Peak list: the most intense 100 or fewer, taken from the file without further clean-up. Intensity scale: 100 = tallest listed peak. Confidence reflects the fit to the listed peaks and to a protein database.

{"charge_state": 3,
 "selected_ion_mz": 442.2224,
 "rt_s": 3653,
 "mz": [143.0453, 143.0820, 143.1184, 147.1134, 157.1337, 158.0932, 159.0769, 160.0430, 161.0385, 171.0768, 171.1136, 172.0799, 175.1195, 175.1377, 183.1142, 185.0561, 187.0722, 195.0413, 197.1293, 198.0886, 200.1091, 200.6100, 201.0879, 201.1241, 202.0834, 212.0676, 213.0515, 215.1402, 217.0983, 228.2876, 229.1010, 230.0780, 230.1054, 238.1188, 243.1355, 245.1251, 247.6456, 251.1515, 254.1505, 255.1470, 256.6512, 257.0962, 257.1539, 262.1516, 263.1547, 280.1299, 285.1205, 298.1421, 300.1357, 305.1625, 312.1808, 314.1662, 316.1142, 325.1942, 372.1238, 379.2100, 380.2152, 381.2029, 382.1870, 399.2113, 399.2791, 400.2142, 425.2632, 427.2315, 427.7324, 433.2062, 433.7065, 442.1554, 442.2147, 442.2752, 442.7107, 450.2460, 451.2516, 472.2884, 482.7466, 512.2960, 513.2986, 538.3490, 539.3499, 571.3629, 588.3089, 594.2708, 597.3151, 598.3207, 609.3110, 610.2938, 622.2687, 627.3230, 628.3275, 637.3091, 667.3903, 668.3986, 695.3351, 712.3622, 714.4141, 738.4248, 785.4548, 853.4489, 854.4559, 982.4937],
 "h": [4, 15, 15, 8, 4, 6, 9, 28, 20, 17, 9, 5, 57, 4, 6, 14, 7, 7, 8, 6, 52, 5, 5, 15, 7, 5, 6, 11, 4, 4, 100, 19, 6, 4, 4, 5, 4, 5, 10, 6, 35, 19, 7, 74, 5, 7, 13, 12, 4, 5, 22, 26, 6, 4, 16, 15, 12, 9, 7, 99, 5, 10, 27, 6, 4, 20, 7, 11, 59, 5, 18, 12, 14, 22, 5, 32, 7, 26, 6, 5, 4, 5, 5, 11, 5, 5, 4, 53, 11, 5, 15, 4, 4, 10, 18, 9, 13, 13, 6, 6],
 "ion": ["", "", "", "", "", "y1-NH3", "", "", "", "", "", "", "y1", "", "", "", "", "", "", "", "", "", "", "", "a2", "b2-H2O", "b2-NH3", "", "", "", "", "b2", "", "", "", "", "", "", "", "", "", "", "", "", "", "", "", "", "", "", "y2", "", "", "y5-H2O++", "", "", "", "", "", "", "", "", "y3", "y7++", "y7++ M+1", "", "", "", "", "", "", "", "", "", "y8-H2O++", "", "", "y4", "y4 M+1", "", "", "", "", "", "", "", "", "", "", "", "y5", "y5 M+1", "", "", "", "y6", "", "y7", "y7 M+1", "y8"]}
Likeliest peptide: DNLEDAELLHR [very strong]
PTMs: none
Calculated mass: 1323.6419 Da
Precursor mass error: +2.6 ppm
Matched intensity: 18%
Backbone bonds with an ion: 9 of 10
Order taken from the database: D1-N2

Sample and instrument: Source organism: Bombyx mori. Recorded for this sample: material: whole animal; time: pupa, day 3 post-pupation; stage: pupa. Proteins were subjected to digestion with trypsin. Acquired on Orbitrap Exploris 480 with HCD.